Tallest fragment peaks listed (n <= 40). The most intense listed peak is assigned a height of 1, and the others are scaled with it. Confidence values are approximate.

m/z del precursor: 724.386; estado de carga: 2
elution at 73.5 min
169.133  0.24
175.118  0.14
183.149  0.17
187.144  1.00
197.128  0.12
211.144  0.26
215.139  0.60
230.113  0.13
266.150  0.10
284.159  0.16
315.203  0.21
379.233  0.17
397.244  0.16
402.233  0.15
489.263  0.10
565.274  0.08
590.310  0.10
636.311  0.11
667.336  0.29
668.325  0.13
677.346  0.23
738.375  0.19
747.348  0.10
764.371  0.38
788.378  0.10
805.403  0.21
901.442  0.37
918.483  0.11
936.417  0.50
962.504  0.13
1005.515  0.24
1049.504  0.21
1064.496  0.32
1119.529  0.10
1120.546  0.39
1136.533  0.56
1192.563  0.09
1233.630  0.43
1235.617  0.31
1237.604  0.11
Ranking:
* TLLDSLQSTSSPAK, confident
PTMs: none
Calculated monoisotopic mass: 1446.7566 Da
Cleavages seen: 10 of 13
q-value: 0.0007
Precursor neutral mass: 1446.757 Da
Peaks accounted for:
169.133  0.24 ?
175.118  0.14 ?
183.149  0.17 ?
187.144  1.00 a2
197.128  0.12 b2-H2O
211.144  0.26 ?
215.139  0.60 b2
230.113  0.13 ?
266.150  0.10 ?
284.159  0.16 ?
315.203  0.21 y3
379.233  0.17 ?
397.244  0.16 ?
402.233  0.15 y4
489.263  0.10 y5
565.274  0.08 ?
590.310  0.10 y6
636.311  0.11 ?
667.336  0.29 ?
668.325  0.13 ?
677.346  0.23 y7
738.375  0.19 ?
747.348  0.10 ?
764.371  0.38 ?
788.378  0.10 y8-NH3
805.403  0.21 y8
901.442  0.37 ?
918.483  0.11 y9
936.417  0.50 ?
962.504  0.13 ?
1005.515  0.24 y10
1049.504  0.21 ?
1064.496  0.32 ?
1119.529  0.10 ?
1120.546  0.39 y11
1136.533  0.56 ?
1192.563  0.09 ?
1233.630  0.43 y12
1235.617  0.31 ?
1237.604  0.11 ?
Looks chimeric with: GVTQYYAYVTER, 2+, precursor 725.35. Ions: y1 175.118, y5 667.336, y6 738.375, y7 901.442, y8 1064.496, y9 1192.563

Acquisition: Species sampled: Rattus norvegicus. Experimental condition: material: beta cell line (insulinoma cells); extract: anti-FLAG co-immunoprecipitate, on-bead tryptic digest. Digested with trypsin. Instrument = Q Exactive; fragmentation = HCD.